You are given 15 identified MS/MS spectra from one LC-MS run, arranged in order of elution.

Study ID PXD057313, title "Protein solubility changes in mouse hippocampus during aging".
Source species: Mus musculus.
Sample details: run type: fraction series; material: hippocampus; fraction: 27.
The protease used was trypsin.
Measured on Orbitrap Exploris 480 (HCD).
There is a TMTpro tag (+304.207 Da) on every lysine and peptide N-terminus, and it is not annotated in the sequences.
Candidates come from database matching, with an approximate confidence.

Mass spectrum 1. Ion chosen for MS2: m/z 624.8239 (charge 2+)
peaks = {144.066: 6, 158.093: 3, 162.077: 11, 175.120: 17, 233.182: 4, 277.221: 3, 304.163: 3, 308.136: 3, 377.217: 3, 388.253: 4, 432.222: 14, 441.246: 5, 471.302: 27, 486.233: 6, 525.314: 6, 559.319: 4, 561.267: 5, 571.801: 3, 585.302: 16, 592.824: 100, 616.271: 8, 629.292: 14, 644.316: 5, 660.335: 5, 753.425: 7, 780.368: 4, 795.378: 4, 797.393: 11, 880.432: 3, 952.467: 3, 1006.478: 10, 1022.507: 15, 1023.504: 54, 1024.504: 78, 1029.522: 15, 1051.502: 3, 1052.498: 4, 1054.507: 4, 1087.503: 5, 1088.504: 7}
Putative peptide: M[+15.9949]HVEQER
Probability: 0.90
Calculated mass: 1247.6253 Da; Bonds covered: 6 of 6; From protein: Scaffold attachment factor B1 (Safb, D3YXK2); Protein's organism: Mus musculus
Annotated peaks: 175.120: y1, 304.163: y2, 432.222: y3, 561.267: y4, 660.335: y5, 797.393: y6, 158.093: y1-NH3, 780.368: y6-NH3, 525.314: b2-CH4SO, 753.425: b4-CH4SO, 592.824: parent-CH4SO^2+

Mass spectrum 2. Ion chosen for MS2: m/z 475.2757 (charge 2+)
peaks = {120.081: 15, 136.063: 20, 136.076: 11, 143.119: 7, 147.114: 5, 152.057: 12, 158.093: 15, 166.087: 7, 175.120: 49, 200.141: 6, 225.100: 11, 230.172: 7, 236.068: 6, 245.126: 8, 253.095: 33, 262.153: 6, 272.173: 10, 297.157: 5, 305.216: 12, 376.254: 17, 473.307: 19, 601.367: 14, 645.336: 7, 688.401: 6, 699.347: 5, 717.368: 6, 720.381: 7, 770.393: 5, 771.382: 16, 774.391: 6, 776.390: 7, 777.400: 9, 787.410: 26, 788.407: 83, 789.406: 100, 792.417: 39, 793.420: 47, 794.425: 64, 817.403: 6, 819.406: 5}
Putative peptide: APGASSR
Probability: 0.99
Calculated mass: 948.5313 Da; Bonds covered: 5 of 6; From protein: Solute carrier family 25 (mitochondrial thiamine pyrophosphate carrier), member 19 (Slc25a19, A2A9V5); Protein's organism: Mus musculus
Annotated peaks: 175.120: y1, 262.153: y2, 376.254: b1, 473.307: b2, 601.367: b4, 688.401: b5, 158.093: y1-NH3, 245.126: y2-NH3, 305.216: intact tag

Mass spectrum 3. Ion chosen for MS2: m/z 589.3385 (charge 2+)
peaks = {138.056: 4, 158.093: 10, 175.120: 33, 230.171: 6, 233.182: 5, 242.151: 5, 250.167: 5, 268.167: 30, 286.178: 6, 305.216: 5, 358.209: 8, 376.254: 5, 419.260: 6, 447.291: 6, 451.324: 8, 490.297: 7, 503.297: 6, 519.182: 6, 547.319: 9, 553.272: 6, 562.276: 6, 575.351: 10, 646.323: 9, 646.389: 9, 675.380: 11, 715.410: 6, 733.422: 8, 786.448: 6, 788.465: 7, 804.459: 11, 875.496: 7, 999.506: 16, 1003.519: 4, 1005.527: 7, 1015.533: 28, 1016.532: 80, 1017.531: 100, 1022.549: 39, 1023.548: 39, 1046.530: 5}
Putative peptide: NQQLQSR
Probability: 0.90
Calculated mass: 1176.6536 Da; Bonds covered: 5 of 6; From protein: SLIT-ROBO Rho GTPase-activating protein 1 (Srgap1, Q91Z69); Protein's organism: Mus musculus
Annotated peaks: 175.120: y1, 503.297: y4, 419.260: b1, 547.319: b2, 675.380: b3, 788.465: b4, 158.093: y1-NH3, 305.216: intact tag

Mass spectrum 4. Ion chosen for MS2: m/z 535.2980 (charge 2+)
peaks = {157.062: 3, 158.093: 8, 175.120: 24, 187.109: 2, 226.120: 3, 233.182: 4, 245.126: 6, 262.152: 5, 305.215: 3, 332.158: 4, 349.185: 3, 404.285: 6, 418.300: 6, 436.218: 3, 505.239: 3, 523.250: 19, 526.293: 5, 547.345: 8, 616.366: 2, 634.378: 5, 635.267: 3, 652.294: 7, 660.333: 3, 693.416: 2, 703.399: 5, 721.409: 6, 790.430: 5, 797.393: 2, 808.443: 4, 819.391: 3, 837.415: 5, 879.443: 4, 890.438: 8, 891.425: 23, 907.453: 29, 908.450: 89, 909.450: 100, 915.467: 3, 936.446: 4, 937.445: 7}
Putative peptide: IESSSSR
Probability: 0.99
Calculated mass: 1068.5736 Da; Bonds covered: 6 of 6; From protein: Basement membrane-specific heparan sulfate proteoglycan core protein (Hspg2, Q05793); Protein's organism: Mus musculus
Annotated peaks: 175.120: y1, 262.152: y2, 349.185: y3, 436.218: y4, 523.250: y5, 652.294: y6, 418.300: b1, 547.345: b2, 634.378: b3, 721.409: b4, 808.443: b5, 158.093: y1-NH3, 245.126: y2-NH3, 332.158: y3-NH3, 505.239: y5-H2O, 635.267: y6-NH3, 616.366: b3-H2O, 703.399: b4-H2O, 790.430: b5-H2O, 693.416: a4, 526.293: parent-H2O^2+, 305.215: intact tag

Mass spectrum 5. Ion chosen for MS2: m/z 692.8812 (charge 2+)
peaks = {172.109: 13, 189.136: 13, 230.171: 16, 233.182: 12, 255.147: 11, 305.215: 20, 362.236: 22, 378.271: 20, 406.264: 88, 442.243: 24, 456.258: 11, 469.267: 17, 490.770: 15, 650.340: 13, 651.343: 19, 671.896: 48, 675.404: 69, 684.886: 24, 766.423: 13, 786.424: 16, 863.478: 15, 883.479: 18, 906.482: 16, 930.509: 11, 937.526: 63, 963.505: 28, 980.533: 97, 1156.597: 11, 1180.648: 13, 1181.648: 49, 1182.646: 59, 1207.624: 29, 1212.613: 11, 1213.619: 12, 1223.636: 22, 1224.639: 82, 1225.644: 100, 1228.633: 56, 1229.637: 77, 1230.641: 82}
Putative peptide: TISEGHPSPR
Probability: 0.90
Calculated mass: 1383.7431 Da; Bonds covered: 3 of 9; From protein: Arylsulfatase B (Arsb, P50429); Protein's organism: Mus musculus
Annotated peaks: 456.258: y4, 650.340: y6, 406.264: b1, 255.147: y2-NH3, 378.271: a1, 305.215: intact tag

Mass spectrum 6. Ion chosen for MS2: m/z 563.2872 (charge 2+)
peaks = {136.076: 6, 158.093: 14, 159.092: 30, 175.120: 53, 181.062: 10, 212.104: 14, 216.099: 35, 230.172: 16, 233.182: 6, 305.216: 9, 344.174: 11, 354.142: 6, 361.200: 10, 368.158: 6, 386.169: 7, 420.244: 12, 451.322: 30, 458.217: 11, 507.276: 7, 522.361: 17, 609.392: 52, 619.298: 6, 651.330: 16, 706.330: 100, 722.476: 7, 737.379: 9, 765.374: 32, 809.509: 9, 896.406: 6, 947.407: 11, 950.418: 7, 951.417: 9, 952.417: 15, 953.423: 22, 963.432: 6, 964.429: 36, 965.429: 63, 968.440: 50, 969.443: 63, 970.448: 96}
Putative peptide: DSSGNWR
Probability: 0.99
Calculated mass: 1124.5535 Da; Bonds covered: 5 of 6; From protein: Protein N-terminal glutamine amidohydrolase (Ntaq1, Q80WB5); Protein's organism: Mus musculus
Annotated peaks: 175.120: y1, 361.200: y2, 619.298: y5, 706.330: y6, 420.244: b1, 507.276: b2, 651.330: b4, 765.374: b5, 158.093: y1-NH3, 344.174: y2-NH3, 458.217: y3-NH3, 737.379: a5, 159.092: imm W, 305.216: intact tag

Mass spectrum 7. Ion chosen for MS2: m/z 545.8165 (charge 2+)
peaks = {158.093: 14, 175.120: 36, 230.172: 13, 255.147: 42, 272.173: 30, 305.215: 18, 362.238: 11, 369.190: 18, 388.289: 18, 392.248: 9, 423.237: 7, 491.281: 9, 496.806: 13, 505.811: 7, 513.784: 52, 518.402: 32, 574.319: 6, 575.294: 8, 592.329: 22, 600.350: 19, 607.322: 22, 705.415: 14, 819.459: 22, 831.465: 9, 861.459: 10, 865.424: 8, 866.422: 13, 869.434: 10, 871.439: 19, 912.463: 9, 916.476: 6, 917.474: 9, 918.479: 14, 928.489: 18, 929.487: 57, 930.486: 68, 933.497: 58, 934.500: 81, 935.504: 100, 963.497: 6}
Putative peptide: GETLNPR
Probability: 0.99
Calculated mass: 1089.6103 Da; Bonds covered: 6 of 6; From protein: Retinol dehydrogenase 13 (Rdh13, Q8CEE7); Protein's organism: Mus musculus
Annotated peaks: 175.120: y1, 272.173: y2, 600.350: y5, 362.238: b1, 491.281: b2, 592.329: b3, 705.415: b4, 819.459: b5, 158.093: y1-NH3, 255.147: y2-NH3, 369.190: y3-NH3, 574.319: b3-H2O, 305.215: intact tag

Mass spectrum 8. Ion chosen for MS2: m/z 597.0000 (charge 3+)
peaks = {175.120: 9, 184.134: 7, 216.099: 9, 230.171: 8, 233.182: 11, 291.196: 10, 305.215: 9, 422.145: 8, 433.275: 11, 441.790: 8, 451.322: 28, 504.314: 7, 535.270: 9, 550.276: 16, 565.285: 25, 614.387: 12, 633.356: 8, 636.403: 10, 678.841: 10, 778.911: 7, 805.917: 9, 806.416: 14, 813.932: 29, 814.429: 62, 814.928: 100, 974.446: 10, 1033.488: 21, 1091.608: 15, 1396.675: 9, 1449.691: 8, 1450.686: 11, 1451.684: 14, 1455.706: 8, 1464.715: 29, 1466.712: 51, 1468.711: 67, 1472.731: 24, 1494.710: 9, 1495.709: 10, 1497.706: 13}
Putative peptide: QAEREQEYK
Probability: 0.90
Calculated mass: 1787.9663 Da; Bonds covered: 5 of 8; From protein: Misshapen-like kinase 1 (Mink1, Q9JM52); Protein's organism: Mus musculus
Annotated peaks: 451.322: y1, 614.387: y2, 433.275: b1, 504.314: b2, 633.356: b3, 305.215: intact tag

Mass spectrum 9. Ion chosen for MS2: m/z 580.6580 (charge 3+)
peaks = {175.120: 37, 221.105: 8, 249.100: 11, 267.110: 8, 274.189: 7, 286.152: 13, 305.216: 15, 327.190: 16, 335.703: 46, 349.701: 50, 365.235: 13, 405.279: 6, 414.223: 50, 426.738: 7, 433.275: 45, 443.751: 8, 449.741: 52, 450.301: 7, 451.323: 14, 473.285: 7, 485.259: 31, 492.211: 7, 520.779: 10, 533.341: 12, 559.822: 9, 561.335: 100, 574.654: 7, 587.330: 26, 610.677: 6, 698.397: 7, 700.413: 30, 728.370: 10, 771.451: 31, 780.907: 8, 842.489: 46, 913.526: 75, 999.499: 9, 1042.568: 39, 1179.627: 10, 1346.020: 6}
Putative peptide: QQHEAAALNAVQR
Probability: 0.99
Calculated mass: 1738.9399 Da; Bonds covered: 10 of 12
Annotated peaks: 175.120: y1, 473.285: y4, 587.330: y5, 700.413: y6, 771.451: y7, 842.489: y8, 913.526: y9, 1042.568: y10, 1179.627: y11, 433.275: b1, 561.335: b2, 698.397: b3, 349.701: b3^2+, 414.223: b4^2+, 449.741: b5^2+, 485.259: b6^2+, 520.779: b7^2+, 286.152: y2-NH3, 405.279: a1, 533.341: a2, 574.654: parent-H2O^3+, 249.100: internal HE-H2O, 267.110: internal HE, 305.216: intact tag

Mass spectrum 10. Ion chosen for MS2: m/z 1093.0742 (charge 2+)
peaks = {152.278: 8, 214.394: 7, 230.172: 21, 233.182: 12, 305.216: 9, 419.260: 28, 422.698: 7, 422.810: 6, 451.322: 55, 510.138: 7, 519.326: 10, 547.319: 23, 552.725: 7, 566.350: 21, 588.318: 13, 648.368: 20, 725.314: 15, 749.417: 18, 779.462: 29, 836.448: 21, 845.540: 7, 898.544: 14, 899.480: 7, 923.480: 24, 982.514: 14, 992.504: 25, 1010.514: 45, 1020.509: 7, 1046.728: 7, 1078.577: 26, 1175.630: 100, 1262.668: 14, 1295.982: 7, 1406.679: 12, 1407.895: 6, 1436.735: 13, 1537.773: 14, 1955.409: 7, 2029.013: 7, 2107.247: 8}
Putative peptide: NQTTSSSPPSDNVDK
Probability: 0.99
Calculated mass: 2184.1156 Da; Bonds covered: 11 of 14; From protein: TRPM8 channel-associated factor 1 (Tcaf1, Q8BNE1); Protein's organism: Mus musculus
Annotated peaks: 451.322: y1, 566.350: y2, 779.462: y4, 1078.577: y7, 1175.630: y8, 588.318: y8^2+, 1262.668: y9, 1436.735: y11, 1537.773: y12, 419.260: b1, 547.319: b2, 648.368: b3, 749.417: b4, 836.448: b5, 923.480: b6, 1010.514: b7, 1406.679: b11, 992.504: b7-H2O, 519.326: a2, 982.514: a7, 305.216: intact tag

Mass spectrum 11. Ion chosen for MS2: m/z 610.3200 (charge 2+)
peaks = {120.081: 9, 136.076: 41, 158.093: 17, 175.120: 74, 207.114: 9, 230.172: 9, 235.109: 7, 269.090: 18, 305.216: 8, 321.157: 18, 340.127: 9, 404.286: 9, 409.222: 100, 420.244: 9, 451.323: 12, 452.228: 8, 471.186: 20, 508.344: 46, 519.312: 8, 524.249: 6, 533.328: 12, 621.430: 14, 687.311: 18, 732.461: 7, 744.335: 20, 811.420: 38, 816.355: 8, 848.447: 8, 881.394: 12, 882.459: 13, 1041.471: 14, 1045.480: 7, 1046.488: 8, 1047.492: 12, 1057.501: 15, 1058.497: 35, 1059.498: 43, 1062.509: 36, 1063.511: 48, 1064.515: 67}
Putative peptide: VEYDAYR
Probability: 0.99
Calculated mass: 1218.6205 Da; Bonds covered: 6 of 6
Annotated peaks: 175.120: y1, 409.222: y3, 524.249: y4, 687.311: y5, 816.355: y6, 404.286: b1, 533.328: b2, 811.420: b4, 882.459: b5, 158.093: y1-NH3, 321.157: y2-NH3, 207.114: internal AY-CO, 235.109: internal AY, 136.076: imm Y, 305.216: intact tag
Probable co-eluting peptide: DVTNNVHYENYR, charge 3, m/z 609.97; its peaks: 452.228: y3, 519.312: b2, 744.335: y5, 848.447: b5, 881.394: y6

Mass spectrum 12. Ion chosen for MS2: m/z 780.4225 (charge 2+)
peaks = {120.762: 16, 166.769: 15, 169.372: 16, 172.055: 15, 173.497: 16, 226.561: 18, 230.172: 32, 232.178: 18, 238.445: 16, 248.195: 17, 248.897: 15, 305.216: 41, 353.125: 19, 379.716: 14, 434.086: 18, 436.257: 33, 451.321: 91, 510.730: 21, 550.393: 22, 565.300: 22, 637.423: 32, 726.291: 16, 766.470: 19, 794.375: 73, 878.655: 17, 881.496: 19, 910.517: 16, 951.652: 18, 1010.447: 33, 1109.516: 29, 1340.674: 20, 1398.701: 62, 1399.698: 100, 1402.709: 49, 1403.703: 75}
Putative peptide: MENDESVK
Probability: 0.99
Calculated mass: 1558.8158 Da; Bonds covered: 7 of 7; From protein: Myelin expression factor 2 (Myef2, Q8C854); Protein's organism: Mus musculus
Annotated peaks: 451.321: y1, 550.393: y2, 637.423: y3, 766.470: y4, 881.496: y5, 436.257: b1, 565.300: b2, 794.375: b4, 1010.447: b6, 1109.516: b7, 305.216: intact tag

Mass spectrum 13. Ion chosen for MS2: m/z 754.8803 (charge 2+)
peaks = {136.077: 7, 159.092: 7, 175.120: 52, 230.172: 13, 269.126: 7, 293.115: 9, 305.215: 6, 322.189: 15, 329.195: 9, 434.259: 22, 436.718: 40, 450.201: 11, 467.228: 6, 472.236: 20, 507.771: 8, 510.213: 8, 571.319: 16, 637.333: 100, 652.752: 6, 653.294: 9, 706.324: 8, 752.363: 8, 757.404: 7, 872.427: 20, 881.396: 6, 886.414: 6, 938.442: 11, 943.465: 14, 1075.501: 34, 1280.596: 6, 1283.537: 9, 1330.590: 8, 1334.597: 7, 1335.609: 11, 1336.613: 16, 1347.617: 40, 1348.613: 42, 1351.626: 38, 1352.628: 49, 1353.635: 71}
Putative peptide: EHWDAVYER
Probability: 0.99
Calculated mass: 1507.7380 Da; Bonds covered: 7 of 8; From protein: EEF1A lysine methyltransferase 2 (Eef1akmt2, Q9D853); Protein's organism: Mus musculus
Annotated peaks: 175.120: y1, 467.228: y3, 637.333: y5, 752.363: y6, 938.442: y7, 1075.501: y8, 434.259: b1, 571.319: b2, 757.404: b3, 872.427: b4, 436.718: b4^2+, 943.465: b5, 472.236: b5^2+, 450.201: y3-NH3, 293.115: internal YE, 510.213: internal HWDA, 136.077: imm Y, 159.092: imm W, 305.215: intact tag

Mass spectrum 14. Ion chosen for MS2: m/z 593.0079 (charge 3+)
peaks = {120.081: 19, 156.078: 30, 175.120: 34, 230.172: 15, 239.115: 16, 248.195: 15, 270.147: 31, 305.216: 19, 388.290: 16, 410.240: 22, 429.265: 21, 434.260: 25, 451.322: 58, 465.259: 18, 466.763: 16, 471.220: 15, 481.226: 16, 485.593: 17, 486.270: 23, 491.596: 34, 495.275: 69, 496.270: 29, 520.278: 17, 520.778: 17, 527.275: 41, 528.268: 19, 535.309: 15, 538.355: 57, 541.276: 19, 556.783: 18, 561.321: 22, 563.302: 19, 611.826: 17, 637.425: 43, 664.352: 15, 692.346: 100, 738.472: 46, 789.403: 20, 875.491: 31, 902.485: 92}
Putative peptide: EEEPLHTVSK
Probability: 0.99
Calculated mass: 1775.9915 Da; Bonds covered: 9 of 9; From protein: PAN2-PAN3 deadenylation complex catalytic subunit Pan2 (Pan2, Q8BGF7); Protein's organism: Mus musculus
Annotated peaks: 451.322: y1, 538.355: y2, 637.425: y3, 738.472: y4, 434.260: b1, 563.302: b2, 692.346: b3, 789.403: b4, 902.485: b5, 520.278: b6^2+, 429.265: y5-H2O^2+, 535.309: a2, 664.352: a3, 239.115: internal HT, 305.216: intact tag, 520.778: b6^2+ 13C

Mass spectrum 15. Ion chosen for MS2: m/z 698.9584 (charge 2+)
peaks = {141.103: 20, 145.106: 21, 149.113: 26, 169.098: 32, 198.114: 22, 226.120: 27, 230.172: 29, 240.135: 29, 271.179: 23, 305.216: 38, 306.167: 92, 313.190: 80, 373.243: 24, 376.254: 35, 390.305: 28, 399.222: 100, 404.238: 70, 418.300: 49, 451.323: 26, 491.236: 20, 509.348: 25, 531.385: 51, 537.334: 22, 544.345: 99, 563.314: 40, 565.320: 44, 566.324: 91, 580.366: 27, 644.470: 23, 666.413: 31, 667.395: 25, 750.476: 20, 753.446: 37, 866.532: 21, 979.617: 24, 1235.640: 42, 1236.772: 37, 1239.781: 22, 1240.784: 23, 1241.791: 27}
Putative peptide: LLLSSGAK
Probability: 0.99
Calculated mass: 1395.8946 Da; Bonds covered: 5 of 7; From protein: Ankyrin repeat domain 29 (Ankrd29, D3YVV3); Protein's organism: Mus musculus
Annotated peaks: 451.323: y1, 666.413: y4, 753.446: y5, 866.532: y6, 979.617: y7, 418.300: b1, 531.385: b2, 644.470: b3, 390.305: a1, 305.216: intact tag